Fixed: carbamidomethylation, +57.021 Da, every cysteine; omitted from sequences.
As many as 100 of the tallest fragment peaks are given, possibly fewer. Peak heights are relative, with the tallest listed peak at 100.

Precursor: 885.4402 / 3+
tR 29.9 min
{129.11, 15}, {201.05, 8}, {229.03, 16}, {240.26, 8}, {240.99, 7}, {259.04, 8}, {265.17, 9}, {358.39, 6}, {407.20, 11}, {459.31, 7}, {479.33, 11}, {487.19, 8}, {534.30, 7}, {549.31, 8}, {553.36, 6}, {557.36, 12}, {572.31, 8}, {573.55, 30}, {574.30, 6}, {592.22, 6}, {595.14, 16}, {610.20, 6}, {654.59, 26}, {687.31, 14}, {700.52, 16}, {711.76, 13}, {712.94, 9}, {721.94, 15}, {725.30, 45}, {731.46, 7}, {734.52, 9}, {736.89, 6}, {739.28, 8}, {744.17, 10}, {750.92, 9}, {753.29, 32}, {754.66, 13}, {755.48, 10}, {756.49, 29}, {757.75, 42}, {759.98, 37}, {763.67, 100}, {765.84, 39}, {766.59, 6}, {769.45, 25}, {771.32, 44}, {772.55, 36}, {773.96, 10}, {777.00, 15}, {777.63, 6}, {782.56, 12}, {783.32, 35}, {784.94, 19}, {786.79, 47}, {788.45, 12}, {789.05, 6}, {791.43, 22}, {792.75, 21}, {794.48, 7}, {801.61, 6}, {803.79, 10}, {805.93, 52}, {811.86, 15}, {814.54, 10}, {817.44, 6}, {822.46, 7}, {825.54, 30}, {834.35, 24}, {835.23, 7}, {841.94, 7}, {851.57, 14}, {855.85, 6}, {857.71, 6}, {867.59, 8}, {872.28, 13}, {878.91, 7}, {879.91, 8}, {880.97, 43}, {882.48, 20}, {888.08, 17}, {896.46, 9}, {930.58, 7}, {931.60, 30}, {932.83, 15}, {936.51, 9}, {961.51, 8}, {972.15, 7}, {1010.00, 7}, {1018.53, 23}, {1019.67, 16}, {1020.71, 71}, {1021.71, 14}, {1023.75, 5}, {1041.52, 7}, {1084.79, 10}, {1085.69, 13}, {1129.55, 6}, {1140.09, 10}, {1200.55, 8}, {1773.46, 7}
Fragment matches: 573.55 [y5] | 931.60 [y9] | 1018.53 [y10 +S] | 936.51 [y18^2] | 972.15 [y19^2 +A] | 1020.71 [y20^2 +P] | 1084.79 [y21^2 +K] | 229.03 [b2 +VE] | 487.19 [b4 +EE] | 783.32 [b7 +KPA] | 882.48 [b8 +V] | 1041.52 [b20^2] | 129.11 [y1-H2O] | 1129.55 [y11-NH3] | 201.05 [a2] | 961.51 [b9-H2O or b18-H2O^2] | 1019.67 [y10 M+1]
Peptide call: VEEEKPAVPAAEEEKSSEAAPVETK (prob. 0.90)
Chemical formula: C113H184N28O45
Error: +0.7 ppm
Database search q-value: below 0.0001
Observed mass: 2653.299 Da
Stretches of unproven order: V1-E2, P9-K15, S17-A20, P21-K25

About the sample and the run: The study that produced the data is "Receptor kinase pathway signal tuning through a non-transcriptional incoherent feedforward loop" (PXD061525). Species sampled: Arabidopsis thaliana. Sample conditions: treatment: CLE45 peptide; material: roots; dose: 20 nM; time: 3 h treatment; extract: anti-GFP immunoprecipitate, gel lane 15-250 kDa. The protease here was trypsin. Instrument | Orbitrap Fusion. Fragment tolerance: 0.5 m/z.